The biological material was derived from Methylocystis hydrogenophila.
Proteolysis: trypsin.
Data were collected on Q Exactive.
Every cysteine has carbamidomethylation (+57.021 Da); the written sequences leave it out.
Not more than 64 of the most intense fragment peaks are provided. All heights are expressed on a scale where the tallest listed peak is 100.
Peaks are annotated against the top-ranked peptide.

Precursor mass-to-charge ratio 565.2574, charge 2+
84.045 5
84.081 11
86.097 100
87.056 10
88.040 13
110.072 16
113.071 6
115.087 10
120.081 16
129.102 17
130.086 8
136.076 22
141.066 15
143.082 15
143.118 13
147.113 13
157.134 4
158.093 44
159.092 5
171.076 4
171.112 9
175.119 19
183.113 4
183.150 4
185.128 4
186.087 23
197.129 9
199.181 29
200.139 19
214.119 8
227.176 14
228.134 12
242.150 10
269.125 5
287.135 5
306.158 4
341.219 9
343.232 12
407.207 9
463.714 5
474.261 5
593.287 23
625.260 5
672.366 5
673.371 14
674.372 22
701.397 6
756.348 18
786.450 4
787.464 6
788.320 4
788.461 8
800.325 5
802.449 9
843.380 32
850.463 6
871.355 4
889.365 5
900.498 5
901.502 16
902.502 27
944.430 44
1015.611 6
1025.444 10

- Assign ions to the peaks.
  {"y1": 175.119, "y2": 306.158, "y3": 407.207, "y4": 593.287, "y5": 756.348, "y6": 843.380, "y7": 944.430, "b2": 186.087, "b3": 287.135, "y7-H2O++": 463.714, "b3-H2O": 269.125, "a1": 87.056, "a2": 158.093, "immonium Y": 136.076, "immonium W": 159.092}

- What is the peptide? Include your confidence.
  NATSYWTMR [0.99]

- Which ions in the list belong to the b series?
  b2 and b3.

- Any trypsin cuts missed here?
  It has none.

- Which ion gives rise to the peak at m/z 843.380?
  The annotation at m/z 843.380 is y6, which stands for the last 6 residues (SYWTMR), charge 1+.

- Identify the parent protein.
  SxtJ (F7D13_08325, A0ABX6EJB5, Methylocystis rosea), residues 117 to 125.